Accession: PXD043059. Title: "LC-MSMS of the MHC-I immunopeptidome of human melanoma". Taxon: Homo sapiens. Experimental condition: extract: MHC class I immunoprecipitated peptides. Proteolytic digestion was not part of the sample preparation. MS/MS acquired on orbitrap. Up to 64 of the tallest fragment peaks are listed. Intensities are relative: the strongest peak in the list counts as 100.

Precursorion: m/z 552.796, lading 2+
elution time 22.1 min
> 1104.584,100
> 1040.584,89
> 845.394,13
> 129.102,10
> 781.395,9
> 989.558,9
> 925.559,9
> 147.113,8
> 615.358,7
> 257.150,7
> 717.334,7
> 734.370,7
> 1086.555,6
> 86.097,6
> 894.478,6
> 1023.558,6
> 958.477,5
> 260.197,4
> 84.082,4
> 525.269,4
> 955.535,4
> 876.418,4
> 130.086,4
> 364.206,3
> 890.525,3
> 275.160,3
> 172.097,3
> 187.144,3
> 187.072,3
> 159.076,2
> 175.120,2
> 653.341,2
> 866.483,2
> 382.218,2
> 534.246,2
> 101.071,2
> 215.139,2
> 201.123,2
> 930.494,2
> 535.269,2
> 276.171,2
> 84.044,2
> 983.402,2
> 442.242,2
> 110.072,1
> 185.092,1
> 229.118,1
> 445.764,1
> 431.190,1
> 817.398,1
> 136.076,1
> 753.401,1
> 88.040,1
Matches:
  DAVRM(+15.99)QQLK: confident
Mods: oxidation on M5; Elemental formula: C45H81N15O15S; Calculated mass: 1103.5757 Da; Explained intensity: 54%; Bonds covered: 6 of 8
Fragment matches:
Imm-Q-NH3 84.044
Imm-K-NH3 84.082
Imm-L/I 86.097
a1 88.040
Imm-Q 101.071
y1-H2O 129.102
y1-NH3 130.086
y1 147.113
a2 159.076
b2 187.072
y2 260.197
b4 442.242
b6-CH4SO 653.341
b6 717.334
b7-CH4SO 781.395
a7 817.398
b7 845.394
b8-CH4SO 894.478
y8-CH4SO 925.559
b8 958.477
y8 989.558
precursor 1104.584